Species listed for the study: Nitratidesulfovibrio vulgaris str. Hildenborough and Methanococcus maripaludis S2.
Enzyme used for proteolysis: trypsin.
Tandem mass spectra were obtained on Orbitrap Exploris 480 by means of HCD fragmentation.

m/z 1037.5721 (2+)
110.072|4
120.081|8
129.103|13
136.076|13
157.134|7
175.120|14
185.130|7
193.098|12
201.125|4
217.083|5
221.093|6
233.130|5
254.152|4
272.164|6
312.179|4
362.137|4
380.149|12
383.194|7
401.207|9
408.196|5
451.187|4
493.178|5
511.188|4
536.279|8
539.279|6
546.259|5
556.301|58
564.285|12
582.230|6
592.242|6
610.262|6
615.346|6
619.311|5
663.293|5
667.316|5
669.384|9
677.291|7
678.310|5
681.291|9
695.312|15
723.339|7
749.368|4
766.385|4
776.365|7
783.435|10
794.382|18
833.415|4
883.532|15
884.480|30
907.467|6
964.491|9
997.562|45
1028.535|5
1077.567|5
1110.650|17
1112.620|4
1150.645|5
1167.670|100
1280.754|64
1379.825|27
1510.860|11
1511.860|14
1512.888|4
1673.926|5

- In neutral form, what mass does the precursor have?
  In daltons, 2073.130, from (m/z − 1.00728) × 2.

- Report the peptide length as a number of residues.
  Its length is 18 residues.

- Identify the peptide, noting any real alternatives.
  - ALSEYMVLGIITNIPFHR | confident, 99%

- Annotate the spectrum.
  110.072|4 imm. H
120.081|8 imm. F
129.103|13 none
136.076|13 imm. Y
157.134|7 a2
175.120|14 y1
185.130|7 b2
193.098|12 none
201.125|4 internal LS
217.083|5 internal SE
221.093|6 none
233.130|5 none
254.152|4 b3-H2O
272.164|6 b3
312.179|4 y2
362.137|4 internal SEY-H2O
380.149|12 internal SEY
383.194|7 b4-H2O
401.207|9 b4
408.196|5 none
451.187|4 none
493.178|5 none
511.188|4 internal SEYM
536.279|8 none
539.279|6 y4-NH3
546.259|5 b5-H2O
556.301|58 y4
564.285|12 none
582.230|6 none
592.242|6 none
610.262|6 none
615.346|6 none
619.311|5 none
663.293|5 none
667.316|5 a6
669.384|9 y5
677.291|7 b6-H2O
678.310|5 none
681.291|9 none
695.312|15 b6
723.339|7 none
749.368|4 none
766.385|4 a7
776.365|7 b7-H2O
783.435|10 y6
794.382|18 b7
833.415|4 none
883.532|15 none
884.480|30 y7
907.467|6 b8
964.491|9 b9
997.562|45 y8
1028.535|5 none
1077.567|5 b10
1110.650|17 y9
1112.620|4 none
1150.645|5 y10-NH3
1167.670|100 y10
1280.754|64 y11
1379.825|27 y12
1510.860|11 y13
1511.860|14 y13 isotope
1512.888|4 none
1673.926|5 y14

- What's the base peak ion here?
  m/z 1167.670, ion y10, the last 10 residues (GIITNIPFHR), charge 1+.

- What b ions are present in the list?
  b2, b3, b4, b6, b7, b8, b9 and b10.

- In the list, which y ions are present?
  y1, y2, y4, y5, y6, y7, y8, y9, y10, y11, y12, y13 and y14.

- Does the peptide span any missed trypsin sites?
  No missed sites.